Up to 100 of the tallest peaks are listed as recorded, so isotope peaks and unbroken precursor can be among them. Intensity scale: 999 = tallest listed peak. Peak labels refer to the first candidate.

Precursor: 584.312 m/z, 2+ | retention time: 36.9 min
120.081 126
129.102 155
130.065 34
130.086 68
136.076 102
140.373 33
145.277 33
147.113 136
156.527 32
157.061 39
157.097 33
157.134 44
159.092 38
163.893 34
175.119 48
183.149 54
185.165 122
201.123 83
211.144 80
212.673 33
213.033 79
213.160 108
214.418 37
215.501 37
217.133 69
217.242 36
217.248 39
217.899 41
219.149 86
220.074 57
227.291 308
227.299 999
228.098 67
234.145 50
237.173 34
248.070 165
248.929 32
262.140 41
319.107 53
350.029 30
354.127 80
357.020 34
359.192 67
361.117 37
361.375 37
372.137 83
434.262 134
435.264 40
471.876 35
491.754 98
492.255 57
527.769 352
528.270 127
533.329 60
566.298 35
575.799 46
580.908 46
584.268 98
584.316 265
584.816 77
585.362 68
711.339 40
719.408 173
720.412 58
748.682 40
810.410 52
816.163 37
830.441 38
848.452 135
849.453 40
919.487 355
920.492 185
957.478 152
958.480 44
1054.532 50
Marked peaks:
imm F: 120.081
y1-H2O: 129.102
y1-NH3: 130.086
y1: 147.113
a2: 183.149
b2: 211.144
y2: 262.140
y3: 359.192
y9^2: 527.769
y9^2+i: 528.270
precursor-NH3^2: 575.799
y6: 711.339
y7: 810.410
y8: 957.478
y8+i: 958.480
y9: 1054.532
ID: LPFVNTHPDK [99%]
Calculated monoisotopic mass: 1166.6084 Da
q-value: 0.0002
Protein: Integrin beta-2 (ITGB2, P05107)
Residues: 177-186
Cleavage: one end was not made by the enzyme
Residues the ladder does not order: N5-H7

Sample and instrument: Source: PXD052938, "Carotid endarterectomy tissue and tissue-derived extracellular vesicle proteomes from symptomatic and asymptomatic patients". Derived from Homo sapiens. Digestion was done with trypsin. The instrument was Orbitrap Exploris 480, and the fragmentation method was HCD.